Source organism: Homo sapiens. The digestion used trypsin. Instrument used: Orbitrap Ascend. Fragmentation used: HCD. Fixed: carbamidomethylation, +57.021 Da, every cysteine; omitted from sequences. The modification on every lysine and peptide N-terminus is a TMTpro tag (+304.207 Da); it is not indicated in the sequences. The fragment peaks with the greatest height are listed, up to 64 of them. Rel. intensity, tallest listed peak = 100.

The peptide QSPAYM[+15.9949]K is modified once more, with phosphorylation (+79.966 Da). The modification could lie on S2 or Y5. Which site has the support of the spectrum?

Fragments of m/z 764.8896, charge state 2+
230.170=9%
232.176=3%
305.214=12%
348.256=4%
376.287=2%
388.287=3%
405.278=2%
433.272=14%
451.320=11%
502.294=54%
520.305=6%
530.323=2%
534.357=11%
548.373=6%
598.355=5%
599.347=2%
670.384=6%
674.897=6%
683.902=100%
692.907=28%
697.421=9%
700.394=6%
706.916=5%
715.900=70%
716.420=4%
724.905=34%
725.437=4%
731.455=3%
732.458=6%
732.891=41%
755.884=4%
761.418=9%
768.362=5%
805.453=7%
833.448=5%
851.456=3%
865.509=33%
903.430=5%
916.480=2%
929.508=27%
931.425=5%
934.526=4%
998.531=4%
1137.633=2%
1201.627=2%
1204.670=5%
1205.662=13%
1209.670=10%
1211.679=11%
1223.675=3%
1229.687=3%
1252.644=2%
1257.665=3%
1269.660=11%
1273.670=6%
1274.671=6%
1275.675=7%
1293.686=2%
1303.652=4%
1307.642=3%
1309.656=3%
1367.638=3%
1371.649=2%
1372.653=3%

The ion evidence from y3 at 761.418, b4 at 768.362 and y5 at 929.508 matches a modified S2 and not a modification on Y5. The site of modification is S2; the peptide is QS[+79.9663]PAYM[+15.9949]K.

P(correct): 99%
Assignments:
451.320,y1 +K
598.355,y2 +M[+15.9949]
761.418,y3 +Y
929.508,y5 +PA
433.272,b1 +Q
768.362,b4 +S[+79.9663]PA
931.425,b5 +Y
534.357,y2-CH4SO
697.421,y3-CH4SO
865.509,y5-CH4SO
998.531,y6-H3PO4
502.294,b2-H3PO4
599.347,b3-H3PO4
670.384,b4-H3PO4
833.448,b5-H3PO4
405.278,a1
903.430,a5
715.900,precursor-H3PO4++
732.891,precursor-CH4SO++
755.884,precursor-H2O++
305.214,whole tag